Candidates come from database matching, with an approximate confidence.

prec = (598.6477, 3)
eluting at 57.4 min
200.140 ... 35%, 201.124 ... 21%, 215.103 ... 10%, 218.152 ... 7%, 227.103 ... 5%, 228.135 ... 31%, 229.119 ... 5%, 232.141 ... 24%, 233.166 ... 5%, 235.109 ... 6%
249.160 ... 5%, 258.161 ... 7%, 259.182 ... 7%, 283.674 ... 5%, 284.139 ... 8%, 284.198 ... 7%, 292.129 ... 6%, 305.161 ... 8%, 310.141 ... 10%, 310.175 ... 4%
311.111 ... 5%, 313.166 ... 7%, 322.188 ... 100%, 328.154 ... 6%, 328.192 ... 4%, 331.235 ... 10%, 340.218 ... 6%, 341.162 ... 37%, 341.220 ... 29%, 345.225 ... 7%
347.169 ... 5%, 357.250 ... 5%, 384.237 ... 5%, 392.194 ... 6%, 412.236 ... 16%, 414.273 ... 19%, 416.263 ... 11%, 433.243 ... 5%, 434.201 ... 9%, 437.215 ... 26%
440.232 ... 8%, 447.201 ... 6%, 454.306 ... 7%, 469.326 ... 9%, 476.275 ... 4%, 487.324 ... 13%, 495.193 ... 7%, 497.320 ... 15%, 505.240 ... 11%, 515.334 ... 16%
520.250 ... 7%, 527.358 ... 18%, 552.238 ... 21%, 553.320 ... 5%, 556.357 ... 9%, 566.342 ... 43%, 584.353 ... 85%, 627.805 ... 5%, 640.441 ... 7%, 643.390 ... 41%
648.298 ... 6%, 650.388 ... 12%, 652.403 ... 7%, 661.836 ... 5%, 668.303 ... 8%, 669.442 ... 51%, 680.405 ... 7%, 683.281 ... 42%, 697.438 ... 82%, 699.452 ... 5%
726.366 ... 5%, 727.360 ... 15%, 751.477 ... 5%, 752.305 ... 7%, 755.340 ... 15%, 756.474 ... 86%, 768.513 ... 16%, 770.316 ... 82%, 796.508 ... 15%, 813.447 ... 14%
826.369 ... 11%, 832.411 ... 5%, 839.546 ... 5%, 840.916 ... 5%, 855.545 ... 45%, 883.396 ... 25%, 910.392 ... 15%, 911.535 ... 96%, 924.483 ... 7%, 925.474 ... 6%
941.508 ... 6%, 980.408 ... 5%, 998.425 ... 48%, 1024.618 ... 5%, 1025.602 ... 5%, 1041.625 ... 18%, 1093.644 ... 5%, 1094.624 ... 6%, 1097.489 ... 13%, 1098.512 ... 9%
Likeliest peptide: RLGGISIVDLSMDDFR (0.99)
Modified residues: none
Mass error: +4.0 ppm
Share of listed intensity explained: 55%
Cleavages seen: 11 of 15
Observed mass: 1792.921 Da
Order not shown by the fragments: R1-G4, F15-R16
Assigned peaks: y2+ at 322.188, y3+ at 437.215, y4+ at 552.238, y5+ at 683.281, y6+ at 770.316, y7+ at 883.396, y8+ at 998.425, y9+ at 1097.489, b4+ at 384.237, b5+ at 497.320, b5++ at 249.160, b6+ at 584.353, b7+ at 697.438, b8+ at 796.508, b9+ at 911.535, b10+ at 1024.618, y2-NH3+ at 305.161, y6-H2O+ at 752.305, y8-H2O+ at 980.408, b6-H2O+ at 566.342, b6-H2O++ at 283.674, b7-NH3+ at 680.405, b7-H2O++ at 340.218, b11-H2O+ at 1093.644, b11-NH3+ at 1094.624, a5+ at 469.326, a6+ at 556.357, a7+ at 669.442, a8+ at 768.513, internal-IS at 201.124, internal-VD at 215.103, internal-LGG at 228.135, internal-DL at 229.119, internal-LGGI at 341.220

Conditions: The analysed material came from Galleria mellonella. Saliva diluted in Tris-Cl/NaCl/DTT/glycerol buffer; tryptic peptides separated on Easy-nLC 1000 with PepMap C18 (15 cm), 60 min gradient; Q Exactive HF, data-dependent top-15 HCD, positive mode; Sequest/Proteome Discoverer search. Recorded for this sample: material: saliva; time: larva; medium: beeswax. For digestion, trypsin was used. Spectrometer: Q Exactive HF.